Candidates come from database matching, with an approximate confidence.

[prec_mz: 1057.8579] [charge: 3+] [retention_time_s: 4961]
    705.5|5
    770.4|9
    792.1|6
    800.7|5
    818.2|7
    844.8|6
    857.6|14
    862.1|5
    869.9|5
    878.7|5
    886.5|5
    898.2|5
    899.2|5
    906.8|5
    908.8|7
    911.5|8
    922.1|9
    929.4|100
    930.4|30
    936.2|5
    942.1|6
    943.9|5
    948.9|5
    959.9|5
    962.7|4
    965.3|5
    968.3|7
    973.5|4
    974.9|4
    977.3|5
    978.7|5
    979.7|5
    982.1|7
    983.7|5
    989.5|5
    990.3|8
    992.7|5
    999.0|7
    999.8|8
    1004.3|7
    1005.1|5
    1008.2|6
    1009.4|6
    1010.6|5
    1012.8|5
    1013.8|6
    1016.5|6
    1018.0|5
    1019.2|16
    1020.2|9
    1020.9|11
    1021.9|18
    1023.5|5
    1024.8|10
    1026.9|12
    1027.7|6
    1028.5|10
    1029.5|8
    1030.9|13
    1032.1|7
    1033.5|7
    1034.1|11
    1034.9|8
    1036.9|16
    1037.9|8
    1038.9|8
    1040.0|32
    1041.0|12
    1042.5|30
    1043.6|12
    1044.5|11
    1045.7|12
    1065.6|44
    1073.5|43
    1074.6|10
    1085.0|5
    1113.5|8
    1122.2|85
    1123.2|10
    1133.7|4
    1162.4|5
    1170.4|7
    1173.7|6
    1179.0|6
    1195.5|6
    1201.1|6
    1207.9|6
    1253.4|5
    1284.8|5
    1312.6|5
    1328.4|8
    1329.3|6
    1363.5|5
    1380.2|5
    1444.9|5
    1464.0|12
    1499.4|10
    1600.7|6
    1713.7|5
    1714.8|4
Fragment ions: y9 at 929.4, y10 +L at 1042.5, y11 +A at 1113.5, y17^2 at 886.5, y19^2 +D(-h2o)D at 992.7, b4 at 705.5, b13 at 1600.7, b14 +I at 1713.7, b14^2 at 857.6, b15^2 +E at 922.1, b18^2 +SEA at 1065.6, b19^2 +L at 1122.2, b23^2 at 1328.4, b26^2 +AAE at 1464.0, b27^2 +A at 1499.4, y9-H2O at 911.5, b8-H2O at 1073.5, b17-H2O^2 at 1020.9, y9+i at 930.4, y10+i at 1043.6, b8-H2O+i at 1074.6, b14+i at 1714.8
Interpretation: (tmtpro)-AEAESDALPD(-h2o)DTVIESEALPSDIAAEAR - very low, 15% / (tmtpro)-AEAESDALPDD(-h2o)TVIESEALPSDIAAEAR - very low, 10% / (tmtpro)-AEAESDALPDDT(-h2o)VIESEALPSDIAAEAR - very low, 5%
Neutral mass: 3170.552 Da

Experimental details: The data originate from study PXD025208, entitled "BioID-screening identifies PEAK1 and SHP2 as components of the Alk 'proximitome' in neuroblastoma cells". The material is from Homo sapiens. Conditions of this sample: strain: neuroblastoma cell line expressing inducible ALK-BirA*; material: cells; extract: streptavidin pull-down of biotinylated proteins. Enzyme: trypsin. Acquisition details: instrument Orbitrap Fusion Lumos, fragmentation CID. Fragment masses are of low resolution, good to about 0.5 m/z.